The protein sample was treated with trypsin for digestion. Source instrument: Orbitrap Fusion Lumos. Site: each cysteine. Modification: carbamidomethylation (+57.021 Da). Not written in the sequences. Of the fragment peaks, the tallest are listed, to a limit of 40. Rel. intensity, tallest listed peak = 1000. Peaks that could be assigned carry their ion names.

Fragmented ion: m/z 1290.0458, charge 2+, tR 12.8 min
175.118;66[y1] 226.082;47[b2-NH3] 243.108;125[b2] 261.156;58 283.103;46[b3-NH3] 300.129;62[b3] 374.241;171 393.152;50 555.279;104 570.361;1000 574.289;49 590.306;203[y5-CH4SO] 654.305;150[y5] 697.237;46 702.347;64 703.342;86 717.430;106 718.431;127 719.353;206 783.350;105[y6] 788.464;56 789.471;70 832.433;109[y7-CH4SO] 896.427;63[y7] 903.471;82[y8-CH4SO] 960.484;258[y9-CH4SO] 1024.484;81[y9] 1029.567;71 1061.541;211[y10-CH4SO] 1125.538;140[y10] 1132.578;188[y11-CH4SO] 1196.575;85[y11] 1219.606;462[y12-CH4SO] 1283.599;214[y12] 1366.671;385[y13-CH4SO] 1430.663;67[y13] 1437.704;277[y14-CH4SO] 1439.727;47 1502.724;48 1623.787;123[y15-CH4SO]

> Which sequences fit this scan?
1) NQGQCGSCWAFSATGALEGQM[+15.9949]FR: 0.99

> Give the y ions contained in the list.
y1, y5, y6, y7, y9, y10, y11, y12 and y13.

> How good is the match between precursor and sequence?
By calculation the m/z is 1290.0467, which means an error of -0.7 ppm.